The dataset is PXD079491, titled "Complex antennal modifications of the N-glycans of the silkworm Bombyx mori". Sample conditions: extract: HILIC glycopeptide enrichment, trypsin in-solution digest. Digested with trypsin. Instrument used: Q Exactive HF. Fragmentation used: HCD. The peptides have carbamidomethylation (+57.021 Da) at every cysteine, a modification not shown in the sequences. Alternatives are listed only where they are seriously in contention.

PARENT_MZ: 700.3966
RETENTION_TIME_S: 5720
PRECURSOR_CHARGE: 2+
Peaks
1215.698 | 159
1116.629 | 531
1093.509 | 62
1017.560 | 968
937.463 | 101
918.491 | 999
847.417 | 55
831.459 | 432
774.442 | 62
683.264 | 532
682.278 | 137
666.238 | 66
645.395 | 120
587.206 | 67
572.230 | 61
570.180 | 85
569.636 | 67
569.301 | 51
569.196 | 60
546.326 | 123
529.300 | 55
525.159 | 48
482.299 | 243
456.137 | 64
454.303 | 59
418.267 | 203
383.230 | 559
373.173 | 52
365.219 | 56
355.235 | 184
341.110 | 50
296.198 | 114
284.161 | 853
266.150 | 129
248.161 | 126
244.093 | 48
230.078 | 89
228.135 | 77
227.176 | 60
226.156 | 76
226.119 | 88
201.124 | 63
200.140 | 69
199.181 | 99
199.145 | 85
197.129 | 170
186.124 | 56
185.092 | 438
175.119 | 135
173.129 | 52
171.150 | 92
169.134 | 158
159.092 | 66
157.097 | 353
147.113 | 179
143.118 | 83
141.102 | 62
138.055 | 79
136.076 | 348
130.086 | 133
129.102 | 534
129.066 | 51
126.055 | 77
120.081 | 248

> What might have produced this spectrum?
SPVVVSGEVQGLTK
P(correct): 0.99

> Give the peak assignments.
129.102 y_1-H2O, 130.086 y_1-NH3, 147.113 y_1, 157.097 a_2, 169.134 PV-CO internal, 171.150 VV-CO internal, 185.092 b_2, 197.129 PV internal, 199.145 VV internal, 200.140 VQ-CO internal, 228.135 VQ internal, 248.161 y_2, 266.150 b_3-H2O, 284.161 b_3, 296.198 PVV internal, 355.235 a_4, 365.219 b_4-H2O, 373.173 VSGE internal, 383.230 b_4, 418.267 y_4, 454.303 a_5, 482.299 b_5, 529.300 y_5-NH3, 546.326 y_5, 645.395 y_6, 774.442 y_7, 831.459 y_8, 918.491 y_9, 1017.560 y_10, 1116.629 y_11, 1215.698 y_12